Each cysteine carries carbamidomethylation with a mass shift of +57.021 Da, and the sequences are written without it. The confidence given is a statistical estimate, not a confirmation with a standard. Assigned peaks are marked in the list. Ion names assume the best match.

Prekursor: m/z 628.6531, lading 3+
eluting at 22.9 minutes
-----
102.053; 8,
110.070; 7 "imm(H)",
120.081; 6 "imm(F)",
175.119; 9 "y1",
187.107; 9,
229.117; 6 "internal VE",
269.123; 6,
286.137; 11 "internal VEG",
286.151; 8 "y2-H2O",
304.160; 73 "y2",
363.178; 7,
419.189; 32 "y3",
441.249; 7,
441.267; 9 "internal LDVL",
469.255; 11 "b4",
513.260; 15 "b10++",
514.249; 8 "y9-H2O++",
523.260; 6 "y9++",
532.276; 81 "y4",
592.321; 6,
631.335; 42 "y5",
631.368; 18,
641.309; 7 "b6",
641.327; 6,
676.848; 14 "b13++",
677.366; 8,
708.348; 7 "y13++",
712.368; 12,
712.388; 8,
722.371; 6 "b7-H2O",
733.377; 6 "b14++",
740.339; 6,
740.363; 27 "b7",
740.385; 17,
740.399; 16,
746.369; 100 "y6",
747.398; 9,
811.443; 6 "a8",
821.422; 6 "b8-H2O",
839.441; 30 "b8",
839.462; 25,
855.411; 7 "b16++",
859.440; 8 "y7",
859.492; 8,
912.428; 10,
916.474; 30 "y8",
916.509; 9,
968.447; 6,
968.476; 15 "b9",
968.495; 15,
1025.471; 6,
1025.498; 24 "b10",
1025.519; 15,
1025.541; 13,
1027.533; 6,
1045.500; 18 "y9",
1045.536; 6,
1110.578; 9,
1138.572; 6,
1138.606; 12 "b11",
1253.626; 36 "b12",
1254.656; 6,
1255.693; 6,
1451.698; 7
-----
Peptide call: IFAHN[Deamidated]GVVEGLDVLDER
Reliability: 0.95
Other contenders: nothing close
Elemental formula: C83H130N22O28 | Calculated monoisotopic mass: 1882.9425 Da | Explained intensity: 70% | Neutral mass: 1882.937 Da | Order not fixed by the main ion series: I1-H4, N5-G6

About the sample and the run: For digestion, trypsin was used. Instrument | TripleTOF 5600.